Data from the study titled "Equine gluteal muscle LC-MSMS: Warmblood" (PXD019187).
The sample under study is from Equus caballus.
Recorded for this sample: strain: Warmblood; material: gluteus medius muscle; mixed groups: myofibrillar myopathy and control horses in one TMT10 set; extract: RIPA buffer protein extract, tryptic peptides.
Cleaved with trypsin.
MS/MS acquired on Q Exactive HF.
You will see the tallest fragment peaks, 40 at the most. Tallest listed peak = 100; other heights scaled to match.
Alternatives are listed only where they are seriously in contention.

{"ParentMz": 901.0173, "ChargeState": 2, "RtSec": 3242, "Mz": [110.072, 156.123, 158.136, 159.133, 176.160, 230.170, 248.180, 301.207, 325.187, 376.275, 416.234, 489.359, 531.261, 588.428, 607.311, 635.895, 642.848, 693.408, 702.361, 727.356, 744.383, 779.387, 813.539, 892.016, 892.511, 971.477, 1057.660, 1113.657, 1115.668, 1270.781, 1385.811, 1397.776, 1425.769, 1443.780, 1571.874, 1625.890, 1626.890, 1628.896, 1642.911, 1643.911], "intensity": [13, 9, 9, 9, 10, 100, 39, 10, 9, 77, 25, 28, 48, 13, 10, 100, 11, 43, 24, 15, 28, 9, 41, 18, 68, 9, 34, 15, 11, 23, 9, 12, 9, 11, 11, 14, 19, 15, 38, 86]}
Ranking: {"(+229.16)-ADDGRPFPQVIK(+229.16)": 0.99}
Chemical formula: C76[13C]8H135N19[15N]2O22 | Theoretical neutral mass: 1800.0300 Da | Explained intensity: 68% | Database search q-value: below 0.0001 | From protein: Fructose-bisphosphate aldolase (ALDOA, A0A3Q2L254) | Location: 132-143 | Precursor neutral mass: 1800.020 Da
Fragment ions: 230.17 is tag ion; 301.21 is b1; 325.19 is int PQV; 376.28 is y1; 416.23 is b2; 489.36 is y2; 531.26 is b3; 588.43 is y3; 607.31 is b9(2+); 635.90 is y9(2+); 693.41 is y10(2+); 727.36 is b5-17; 744.38 is b5; 813.54 is y5; 892.02 is parent-18(2+); 892.51 is parent-17(2+); 971.48 is b7-17; 1057.66 is y7; 1270.78 is y9; 1385.81 is y10; 1397.78 is a11; 1425.77 is b11